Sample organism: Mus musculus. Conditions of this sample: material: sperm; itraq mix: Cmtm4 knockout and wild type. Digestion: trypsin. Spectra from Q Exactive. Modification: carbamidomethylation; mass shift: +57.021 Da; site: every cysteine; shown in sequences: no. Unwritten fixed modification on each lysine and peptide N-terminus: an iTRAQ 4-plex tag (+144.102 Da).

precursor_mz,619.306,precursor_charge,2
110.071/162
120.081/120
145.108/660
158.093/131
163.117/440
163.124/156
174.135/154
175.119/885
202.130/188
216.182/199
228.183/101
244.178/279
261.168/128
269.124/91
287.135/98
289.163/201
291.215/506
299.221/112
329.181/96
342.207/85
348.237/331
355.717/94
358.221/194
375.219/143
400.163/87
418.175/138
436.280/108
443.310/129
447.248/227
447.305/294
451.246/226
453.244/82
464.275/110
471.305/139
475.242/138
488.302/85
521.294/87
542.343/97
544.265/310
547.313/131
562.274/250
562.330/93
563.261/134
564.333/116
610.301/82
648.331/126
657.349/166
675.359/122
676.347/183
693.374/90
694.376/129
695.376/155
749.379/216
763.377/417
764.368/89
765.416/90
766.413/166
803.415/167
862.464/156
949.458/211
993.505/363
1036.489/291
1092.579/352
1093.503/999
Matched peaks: 175.119 y1 +R | 563.261 y4 +QME | 676.347 y5 +I | 763.377 y6 +S | 949.458 y7 +W | 1036.489 y8 +S | 202.130 b1 +G | 289.163 b2 +S | 475.242 b3 +W | 562.274 b4 +S | 675.359 b5 +I | 803.415 b6 +Q | 158.093 y1-17 | 287.135 y2-17 | 418.175 y3-17 | 544.265 b4-18 | 657.349 b5-18 | 174.135 a1 | 261.168 a2 | 447.248 a3 | 610.301 p-18(2+) | 329.181 int(SIQ) | 145.108 intact tag
What it could be:
1. GSWSIQMER, firm
Modified residues: only the fixed ones
Molecular formula: C50[13C]3H84N15[15N]O16S
Matched intensity: 41%
From protein: Radial spoke head protein 9 homolog (Rsph9, Q9D9V4)
Protein positions: 224-232
Taxon: Mus musculus